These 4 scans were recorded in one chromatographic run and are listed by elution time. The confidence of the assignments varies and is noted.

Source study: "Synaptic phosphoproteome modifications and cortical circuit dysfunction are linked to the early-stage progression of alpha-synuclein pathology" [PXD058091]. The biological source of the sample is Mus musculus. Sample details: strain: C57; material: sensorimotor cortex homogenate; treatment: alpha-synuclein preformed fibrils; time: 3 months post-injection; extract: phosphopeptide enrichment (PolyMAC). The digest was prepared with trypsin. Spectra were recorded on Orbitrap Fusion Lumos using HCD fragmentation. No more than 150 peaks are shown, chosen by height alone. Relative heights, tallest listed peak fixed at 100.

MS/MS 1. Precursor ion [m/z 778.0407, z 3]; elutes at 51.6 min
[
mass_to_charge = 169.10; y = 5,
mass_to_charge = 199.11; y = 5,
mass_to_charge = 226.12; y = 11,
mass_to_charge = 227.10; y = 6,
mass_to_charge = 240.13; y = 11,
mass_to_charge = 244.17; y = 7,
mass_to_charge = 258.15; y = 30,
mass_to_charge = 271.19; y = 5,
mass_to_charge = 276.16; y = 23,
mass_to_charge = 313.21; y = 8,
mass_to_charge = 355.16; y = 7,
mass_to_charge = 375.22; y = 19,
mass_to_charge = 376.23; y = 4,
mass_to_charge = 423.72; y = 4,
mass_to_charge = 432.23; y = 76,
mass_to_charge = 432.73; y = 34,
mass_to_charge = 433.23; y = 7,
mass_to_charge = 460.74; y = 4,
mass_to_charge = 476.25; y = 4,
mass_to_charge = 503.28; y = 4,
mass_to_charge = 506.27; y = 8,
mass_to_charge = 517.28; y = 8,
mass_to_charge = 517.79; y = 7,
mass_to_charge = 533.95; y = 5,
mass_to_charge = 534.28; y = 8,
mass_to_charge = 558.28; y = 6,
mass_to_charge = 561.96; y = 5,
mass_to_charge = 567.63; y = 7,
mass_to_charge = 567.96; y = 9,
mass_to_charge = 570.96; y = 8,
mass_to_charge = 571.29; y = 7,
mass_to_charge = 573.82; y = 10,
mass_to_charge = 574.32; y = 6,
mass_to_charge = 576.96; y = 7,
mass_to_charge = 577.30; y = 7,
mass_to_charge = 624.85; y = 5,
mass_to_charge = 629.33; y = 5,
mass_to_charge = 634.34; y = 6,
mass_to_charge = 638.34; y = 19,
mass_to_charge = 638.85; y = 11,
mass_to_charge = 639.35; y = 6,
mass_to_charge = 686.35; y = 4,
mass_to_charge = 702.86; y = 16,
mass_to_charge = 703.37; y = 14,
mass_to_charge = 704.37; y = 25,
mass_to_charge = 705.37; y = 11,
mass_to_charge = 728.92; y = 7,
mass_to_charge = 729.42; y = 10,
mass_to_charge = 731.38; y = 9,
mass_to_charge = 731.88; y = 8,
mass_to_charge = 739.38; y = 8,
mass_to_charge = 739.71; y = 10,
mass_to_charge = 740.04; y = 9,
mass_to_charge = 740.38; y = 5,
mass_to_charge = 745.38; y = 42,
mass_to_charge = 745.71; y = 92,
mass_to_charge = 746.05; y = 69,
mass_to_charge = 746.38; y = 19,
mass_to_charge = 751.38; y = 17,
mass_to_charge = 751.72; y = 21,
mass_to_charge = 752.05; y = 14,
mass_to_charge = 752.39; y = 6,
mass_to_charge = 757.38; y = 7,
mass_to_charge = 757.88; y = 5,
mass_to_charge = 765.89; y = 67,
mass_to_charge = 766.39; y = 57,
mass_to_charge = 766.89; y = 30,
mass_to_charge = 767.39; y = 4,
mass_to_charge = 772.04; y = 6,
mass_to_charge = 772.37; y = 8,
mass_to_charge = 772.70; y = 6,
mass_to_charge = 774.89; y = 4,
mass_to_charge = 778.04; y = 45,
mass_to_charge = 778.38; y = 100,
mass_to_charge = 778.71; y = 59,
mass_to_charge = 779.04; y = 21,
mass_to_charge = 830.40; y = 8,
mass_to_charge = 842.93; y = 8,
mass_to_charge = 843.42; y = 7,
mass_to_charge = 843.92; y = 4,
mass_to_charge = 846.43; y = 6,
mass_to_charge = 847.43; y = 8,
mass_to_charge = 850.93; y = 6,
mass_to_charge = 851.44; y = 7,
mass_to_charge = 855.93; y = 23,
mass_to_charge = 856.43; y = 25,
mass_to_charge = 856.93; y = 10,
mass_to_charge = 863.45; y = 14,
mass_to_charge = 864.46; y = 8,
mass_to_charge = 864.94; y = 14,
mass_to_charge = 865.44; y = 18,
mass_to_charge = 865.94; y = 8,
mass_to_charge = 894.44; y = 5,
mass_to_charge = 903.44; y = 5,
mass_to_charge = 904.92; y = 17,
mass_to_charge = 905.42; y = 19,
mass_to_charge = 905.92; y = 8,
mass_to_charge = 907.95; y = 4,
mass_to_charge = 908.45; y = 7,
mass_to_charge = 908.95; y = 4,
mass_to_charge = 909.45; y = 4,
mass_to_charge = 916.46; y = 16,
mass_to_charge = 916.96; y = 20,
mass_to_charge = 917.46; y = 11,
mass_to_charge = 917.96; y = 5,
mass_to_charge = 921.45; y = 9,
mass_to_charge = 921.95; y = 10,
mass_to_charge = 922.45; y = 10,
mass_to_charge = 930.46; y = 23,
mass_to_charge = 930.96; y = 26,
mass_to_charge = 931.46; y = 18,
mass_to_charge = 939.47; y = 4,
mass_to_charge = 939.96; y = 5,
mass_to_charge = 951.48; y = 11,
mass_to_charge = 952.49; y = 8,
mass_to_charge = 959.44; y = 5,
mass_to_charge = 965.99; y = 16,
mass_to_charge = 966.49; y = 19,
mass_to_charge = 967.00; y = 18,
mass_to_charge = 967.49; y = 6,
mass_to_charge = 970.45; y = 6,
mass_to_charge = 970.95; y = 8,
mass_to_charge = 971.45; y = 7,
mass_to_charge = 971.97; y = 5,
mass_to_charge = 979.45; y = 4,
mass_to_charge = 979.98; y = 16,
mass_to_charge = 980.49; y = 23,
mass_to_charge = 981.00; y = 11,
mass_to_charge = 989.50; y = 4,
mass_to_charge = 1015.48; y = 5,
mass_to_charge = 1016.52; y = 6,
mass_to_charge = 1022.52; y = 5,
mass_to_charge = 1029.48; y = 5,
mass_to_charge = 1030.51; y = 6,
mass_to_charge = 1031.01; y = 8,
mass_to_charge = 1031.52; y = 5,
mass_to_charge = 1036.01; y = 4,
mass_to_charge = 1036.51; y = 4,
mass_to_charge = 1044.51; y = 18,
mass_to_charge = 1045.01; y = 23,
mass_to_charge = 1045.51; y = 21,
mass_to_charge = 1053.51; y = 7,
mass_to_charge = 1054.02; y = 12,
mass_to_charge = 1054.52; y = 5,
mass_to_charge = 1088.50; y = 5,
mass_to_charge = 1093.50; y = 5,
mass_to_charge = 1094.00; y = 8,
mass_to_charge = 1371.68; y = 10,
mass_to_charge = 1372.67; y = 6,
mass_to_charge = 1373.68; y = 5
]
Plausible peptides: {"RRPGPSPDGLLEEGS(ph)PTMVEK": 0.99}
Bond coverage: 14 of 20; Order not fixed by the main ion series: P3-D8, P16-T17
Fragment assignments:
y(2) +EK 276.16
y(3) +V 375.22
y(4) +M 506.27
y(6) +PT 704.37
y(20)^2 1088.50
b(2) +RR 313.21
b(8) 863.45
b(8)^2 432.23
b(9)^2 +G 460.74
b(10)^2 +L 517.28
b(11)^2 +L 573.82
b(12)^2 +E 638.34
b(13)^2 +E 702.86
b(14)^2 +G 731.38
b(18)^2 979.45
b(20)^2 +VE 1093.50
y(2)-H2O 258.15
y(8)-H3PO4 830.40
y(9)-H3PO4 959.44
y(13)-H3PO4 1371.68
b(6)-NH3 634.34
b(8)-NH3 846.43
b(8)-NH3^2 423.72
b(9)-NH3 903.44
b(10)-NH3 1016.52
b(15)-H3PO4^2 765.89
b(17)-H3PO4^2 864.94
b(17)-H2O^2 904.92
b(18)-H3PO4^2 930.46
b(18)-H2O^2 970.45
b(20)-H3PO4^2 1044.51
precursor-H3PO4^3 745.38
precursor-H2O^3 772.04
precursor^3 778.04
int PT 199.11
y(3) M+1 376.23
b(8)^2 M+1 432.73
b(8)^2 M+2 433.23
b(10)^2 M+1 517.79
b(11)^2 M+1 574.32
b(12)^2 M+1 638.85
b(12)^2 M+2 639.35
b(13)^2 M+1 703.37
y(6) M+1 705.37
b(14)^2 M+1 731.88
precursor-H3PO4^3 M+1 745.71
precursor-H3PO4^3 M+2 746.05
precursor-H3PO4^3 M+3 746.38
b(15)-H3PO4^2 M+1 766.39
b(15)-H3PO4^2 M+2 766.89
b(15)-H3PO4^2 M+3 767.39
precursor-H2O^3 M+1 772.37
precursor-H2O^3 M+2 772.70
precursor^3 M+1 778.38
precursor^3 M+2 778.71
precursor^3 M+3 779.04
b(8) M+1 864.46
b(17)-H3PO4^2 M+1 865.44
b(17)-H3PO4^2 M+2 865.94
b(17)-H2O^2 M+1 905.42
b(17)-H2O^2 M+2 905.92
b(18)-H3PO4^2 M+1 930.96
b(18)-H3PO4^2 M+2 931.46
b(18)-H2O^2 M+1 970.95
b(18)-H2O^2 M+2 971.45
b(20)-H3PO4^2 M+1 1045.01
b(20)-H3PO4^2 M+2 1045.51
b(20)^2 M+1 1094.00
y(13)-H3PO4 M+1 1372.67
y(13)-H3PO4 M+2 1373.68

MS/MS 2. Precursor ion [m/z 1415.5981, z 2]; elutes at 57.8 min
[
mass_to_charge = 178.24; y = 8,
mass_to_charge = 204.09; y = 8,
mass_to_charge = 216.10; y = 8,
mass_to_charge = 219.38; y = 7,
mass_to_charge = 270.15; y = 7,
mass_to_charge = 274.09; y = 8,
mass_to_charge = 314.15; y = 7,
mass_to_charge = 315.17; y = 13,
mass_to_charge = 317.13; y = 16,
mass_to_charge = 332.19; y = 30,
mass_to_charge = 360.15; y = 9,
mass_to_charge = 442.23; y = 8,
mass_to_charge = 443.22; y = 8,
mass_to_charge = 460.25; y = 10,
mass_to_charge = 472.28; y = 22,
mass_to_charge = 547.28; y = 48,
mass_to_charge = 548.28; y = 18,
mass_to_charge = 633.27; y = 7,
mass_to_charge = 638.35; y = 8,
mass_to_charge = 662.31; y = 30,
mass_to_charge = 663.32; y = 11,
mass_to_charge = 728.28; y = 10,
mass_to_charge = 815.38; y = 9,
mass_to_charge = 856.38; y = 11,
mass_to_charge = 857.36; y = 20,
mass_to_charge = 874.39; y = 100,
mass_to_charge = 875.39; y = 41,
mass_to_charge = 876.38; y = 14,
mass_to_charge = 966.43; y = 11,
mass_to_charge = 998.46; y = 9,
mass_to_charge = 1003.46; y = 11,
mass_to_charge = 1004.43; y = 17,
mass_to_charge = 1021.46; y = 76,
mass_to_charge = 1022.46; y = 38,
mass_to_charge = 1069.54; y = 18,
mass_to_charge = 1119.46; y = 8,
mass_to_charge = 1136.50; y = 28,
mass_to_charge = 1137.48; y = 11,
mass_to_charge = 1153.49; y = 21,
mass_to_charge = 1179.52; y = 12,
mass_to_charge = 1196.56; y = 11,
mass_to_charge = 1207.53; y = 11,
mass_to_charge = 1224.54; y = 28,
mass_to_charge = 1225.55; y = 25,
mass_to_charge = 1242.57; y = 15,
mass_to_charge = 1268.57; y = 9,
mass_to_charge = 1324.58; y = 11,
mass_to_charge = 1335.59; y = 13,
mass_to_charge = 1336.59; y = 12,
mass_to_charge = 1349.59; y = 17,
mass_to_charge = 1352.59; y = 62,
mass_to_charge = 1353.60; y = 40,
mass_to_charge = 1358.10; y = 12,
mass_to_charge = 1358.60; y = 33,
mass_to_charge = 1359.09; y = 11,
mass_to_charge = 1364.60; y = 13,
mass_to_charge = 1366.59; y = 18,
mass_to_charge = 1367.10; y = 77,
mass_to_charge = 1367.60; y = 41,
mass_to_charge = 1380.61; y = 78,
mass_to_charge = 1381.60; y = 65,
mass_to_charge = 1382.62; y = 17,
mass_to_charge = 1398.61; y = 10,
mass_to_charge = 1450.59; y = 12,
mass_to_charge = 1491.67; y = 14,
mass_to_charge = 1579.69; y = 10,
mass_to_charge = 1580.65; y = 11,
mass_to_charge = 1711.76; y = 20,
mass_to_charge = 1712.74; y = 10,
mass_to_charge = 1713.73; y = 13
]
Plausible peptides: {"MGQAGSTISNS(ph)HAQPFDFPDDSQNAK": 0.45, "MGQAGSTIS(ph)NSHAQPFDFPDDSQNAK": 0.40}
Fragment assignments under the best match:
y(3) +NAK 332.19
y(4) +Q 460.25
y(5) +S 547.28
y(6) +D 662.31
y(8) +PD 874.39
y(9) +F 1021.46
y(10) +D 1136.50
y(12) +PF 1380.61
y(14) +AQ 1579.69
b(3) +MGQ 317.13
b(7) 633.27
b(14) 1450.59
y(3)-NH3 315.17
y(4)-NH3 443.22
y(8)-H2O 856.38
y(8)-NH3 857.36
y(9)-H2O 1003.46
y(9)-NH3 1004.43
y(10)-NH3 1119.46
y(13)-NH3 1491.67
b(9)-H2O 815.38
b(12)-H3PO4 1153.49
b(13)-H3PO4 1224.54
b(14)-H3PO4 1352.59
b(17)-H3PO4 1711.76
precursor-H3PO4^2 1366.59
int SQ 216.10
int QNA 314.15
y(5) M+1 548.28
y(6) M+1 663.32
y(8) M+1 875.39
y(9) M+1 1022.46
b(13)-H3PO4 M+1 1225.55
b(14)-H3PO4 M+1 1353.60

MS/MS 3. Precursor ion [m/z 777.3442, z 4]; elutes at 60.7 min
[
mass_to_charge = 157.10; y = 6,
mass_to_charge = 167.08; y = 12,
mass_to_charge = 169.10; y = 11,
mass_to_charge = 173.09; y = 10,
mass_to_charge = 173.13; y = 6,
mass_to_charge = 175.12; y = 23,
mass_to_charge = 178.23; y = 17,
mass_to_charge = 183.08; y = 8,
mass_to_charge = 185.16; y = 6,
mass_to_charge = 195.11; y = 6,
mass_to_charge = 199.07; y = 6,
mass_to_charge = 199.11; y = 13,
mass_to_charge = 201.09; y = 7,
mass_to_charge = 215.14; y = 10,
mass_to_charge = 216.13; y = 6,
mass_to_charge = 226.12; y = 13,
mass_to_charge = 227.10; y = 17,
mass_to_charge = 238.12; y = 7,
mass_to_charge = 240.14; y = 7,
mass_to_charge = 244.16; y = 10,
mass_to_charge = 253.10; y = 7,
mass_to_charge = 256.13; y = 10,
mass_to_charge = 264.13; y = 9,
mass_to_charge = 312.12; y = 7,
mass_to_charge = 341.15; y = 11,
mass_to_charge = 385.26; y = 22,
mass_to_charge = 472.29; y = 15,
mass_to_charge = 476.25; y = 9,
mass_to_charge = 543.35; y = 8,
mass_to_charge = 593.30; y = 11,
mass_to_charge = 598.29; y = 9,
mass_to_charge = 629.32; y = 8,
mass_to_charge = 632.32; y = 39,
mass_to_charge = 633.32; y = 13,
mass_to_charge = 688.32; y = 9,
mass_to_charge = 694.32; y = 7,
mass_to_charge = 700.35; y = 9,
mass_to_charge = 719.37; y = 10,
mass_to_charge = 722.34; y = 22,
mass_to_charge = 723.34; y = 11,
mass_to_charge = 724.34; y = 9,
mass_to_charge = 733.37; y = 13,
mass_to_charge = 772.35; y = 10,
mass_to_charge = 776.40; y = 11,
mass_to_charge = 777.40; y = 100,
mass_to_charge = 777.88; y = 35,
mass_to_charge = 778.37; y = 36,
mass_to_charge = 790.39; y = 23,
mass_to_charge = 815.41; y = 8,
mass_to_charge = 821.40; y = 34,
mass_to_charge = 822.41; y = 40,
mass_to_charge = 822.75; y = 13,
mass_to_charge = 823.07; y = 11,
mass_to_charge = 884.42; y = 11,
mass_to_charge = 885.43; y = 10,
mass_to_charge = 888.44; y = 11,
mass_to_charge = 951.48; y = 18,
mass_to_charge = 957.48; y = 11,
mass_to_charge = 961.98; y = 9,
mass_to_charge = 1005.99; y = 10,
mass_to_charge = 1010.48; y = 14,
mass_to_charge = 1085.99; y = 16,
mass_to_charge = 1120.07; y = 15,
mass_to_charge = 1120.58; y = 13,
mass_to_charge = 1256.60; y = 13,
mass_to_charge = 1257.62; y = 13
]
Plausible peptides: {"KYSDVEVPASVTGHSFASDGDS(ph)GTC(cam)SPLR": 0.45, "KYSDVEVPASVTGHSFAS(ph)DGDSGTC(cam)SPLR": 0.20, "KYSDVEVPAS(ph)VTGHSFASDGDSGTC(cam)SPLR": 0.15}
Fragment assignments under the best match:
y(1) +R 175.12
y(3) +PL 385.26
y(4) +S 472.29
y(5) +C(cam) 632.32
y(6) +T 733.37
y(7) +G 790.39
b(5) 593.30
b(6) +E 722.34
b(7) +V 821.40
b(17)^2 888.44
int PAS-H2O 238.12
int PAS 256.13
y(5) M+1 633.32
b(6) M+1 723.34
b(6) M+2 724.34

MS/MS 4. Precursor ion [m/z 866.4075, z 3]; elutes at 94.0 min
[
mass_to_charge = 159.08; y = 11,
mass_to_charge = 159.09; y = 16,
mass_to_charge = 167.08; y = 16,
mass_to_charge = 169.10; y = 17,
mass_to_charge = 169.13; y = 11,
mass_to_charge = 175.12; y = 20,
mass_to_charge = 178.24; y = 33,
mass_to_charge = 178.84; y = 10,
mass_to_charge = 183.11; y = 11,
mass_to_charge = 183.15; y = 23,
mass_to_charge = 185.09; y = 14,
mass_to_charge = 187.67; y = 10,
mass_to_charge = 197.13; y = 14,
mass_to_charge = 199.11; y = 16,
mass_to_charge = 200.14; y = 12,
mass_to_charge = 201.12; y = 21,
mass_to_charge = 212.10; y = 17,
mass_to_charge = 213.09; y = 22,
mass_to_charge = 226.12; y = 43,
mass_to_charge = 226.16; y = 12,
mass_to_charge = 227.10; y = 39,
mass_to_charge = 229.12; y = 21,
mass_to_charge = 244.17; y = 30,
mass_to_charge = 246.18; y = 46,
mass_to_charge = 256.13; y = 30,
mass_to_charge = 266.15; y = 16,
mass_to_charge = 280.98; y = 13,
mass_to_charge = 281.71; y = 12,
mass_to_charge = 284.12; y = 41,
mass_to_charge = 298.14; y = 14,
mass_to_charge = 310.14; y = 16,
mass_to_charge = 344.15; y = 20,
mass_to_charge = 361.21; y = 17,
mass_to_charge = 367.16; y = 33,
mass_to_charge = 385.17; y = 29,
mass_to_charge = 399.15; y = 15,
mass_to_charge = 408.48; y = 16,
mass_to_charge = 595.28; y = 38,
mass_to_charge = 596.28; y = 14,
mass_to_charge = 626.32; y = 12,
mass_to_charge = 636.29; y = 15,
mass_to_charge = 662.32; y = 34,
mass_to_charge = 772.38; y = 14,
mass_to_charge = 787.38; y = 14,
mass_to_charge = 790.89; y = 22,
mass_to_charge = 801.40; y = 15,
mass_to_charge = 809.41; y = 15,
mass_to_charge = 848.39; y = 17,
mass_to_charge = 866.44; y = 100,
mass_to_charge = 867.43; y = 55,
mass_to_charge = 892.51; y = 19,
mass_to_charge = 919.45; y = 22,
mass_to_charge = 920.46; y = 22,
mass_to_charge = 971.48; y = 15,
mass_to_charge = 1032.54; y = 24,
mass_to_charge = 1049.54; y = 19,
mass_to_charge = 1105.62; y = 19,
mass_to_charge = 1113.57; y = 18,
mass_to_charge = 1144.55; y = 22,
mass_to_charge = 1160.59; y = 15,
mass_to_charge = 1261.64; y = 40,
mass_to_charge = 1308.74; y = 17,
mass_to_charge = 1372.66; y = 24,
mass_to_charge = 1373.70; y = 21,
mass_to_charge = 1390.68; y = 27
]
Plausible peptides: {"GPETSS(ph)LDLDIQTQLEKWDDVK": 0.60, "GPETS(ph)SLDLDIQTQLEKWDDVK": 0.20, "GPET(ph)SSLDLDIQTQLEKWDDVK": 0.10}
Fragment assignments under the best match:
y(2) +VK 246.18
y(3) +D 361.21
y(5) +WD 662.32
y(7) +EK 919.45
y(8) +L 1032.54
y(9) +Q 1160.59
y(10) +T 1261.64
y(13)^2 +DIQ 809.41
b(3) +GPE 284.12
b(4) +T 385.17
y(11)-NH3 1372.66
y(16)-NH3^2 971.48
b(4)-H2O 367.16
a(3) 256.13
int DLD 344.15
immonium W 159.09